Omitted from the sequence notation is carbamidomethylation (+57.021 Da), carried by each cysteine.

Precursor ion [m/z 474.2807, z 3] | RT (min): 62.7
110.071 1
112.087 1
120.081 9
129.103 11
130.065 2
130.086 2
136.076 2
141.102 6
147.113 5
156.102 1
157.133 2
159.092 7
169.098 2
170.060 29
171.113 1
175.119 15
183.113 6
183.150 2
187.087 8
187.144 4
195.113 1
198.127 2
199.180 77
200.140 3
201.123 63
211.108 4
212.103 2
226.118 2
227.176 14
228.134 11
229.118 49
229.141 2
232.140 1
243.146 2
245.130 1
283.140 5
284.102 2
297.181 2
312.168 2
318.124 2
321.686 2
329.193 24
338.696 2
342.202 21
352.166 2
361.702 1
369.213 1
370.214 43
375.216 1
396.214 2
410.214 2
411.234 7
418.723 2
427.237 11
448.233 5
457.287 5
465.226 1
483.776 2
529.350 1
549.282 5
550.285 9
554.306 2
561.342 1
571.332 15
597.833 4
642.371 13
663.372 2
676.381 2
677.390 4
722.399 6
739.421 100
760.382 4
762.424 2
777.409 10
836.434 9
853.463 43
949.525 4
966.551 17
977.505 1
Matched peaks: y(1) +R = 175.119, y(2) +G = 232.140, y(3) +P = 329.193, y(4) +K = 457.287, y(5) +N = 571.332, y(6) +A = 642.371, y(6)++ = 321.686, y(7) +P = 739.421, y(7)++ = 370.214, y(8) +N = 853.463, y(8)++ = 427.237, y(9) +L = 966.551, y(9)++ = 483.776, y(11)++ +DI = 597.833, b(2) +LI = 227.176, b(3) +D = 342.202, y(3)-NH3 = 312.168, y(5)-NH3 = 554.306, y(7)-NH3 = 722.399, y(7)-NH3++ = 361.702, y(8)-NH3 = 836.434, y(8)-NH3++ = 418.723, y(9)-NH3 = 949.525, a(2) = 199.180, PA-CO internal = 141.102, PA internal = 169.098, LN-CO internal = 200.140, ID-CO internal = 201.123, NP internal = 212.103, LN internal = 228.134, ID internal = 229.118, NK internal = 243.146, NPA internal = 283.140, PANK internal = 411.234, imm R-NH3 = 112.087
Proposed sequence: LIDILNPANKPGR (99%)
Chemical formula: C63H109N19O18
Calculated monoisotopic mass: 1419.8198 Da
Matched intensity: 77%
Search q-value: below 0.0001
Neutral mass: 1419.820 Da

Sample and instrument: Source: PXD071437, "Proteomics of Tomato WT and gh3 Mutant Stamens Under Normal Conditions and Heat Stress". The sample analysed here came from Solanum lycopersicum. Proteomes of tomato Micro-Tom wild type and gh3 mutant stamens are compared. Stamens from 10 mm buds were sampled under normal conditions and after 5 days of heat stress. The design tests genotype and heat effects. Experimental condition: strain: Micro-Tom; material: stamens from 10 mm floral buds. Enzyme: trypsin. MS instrument: Q Exactive.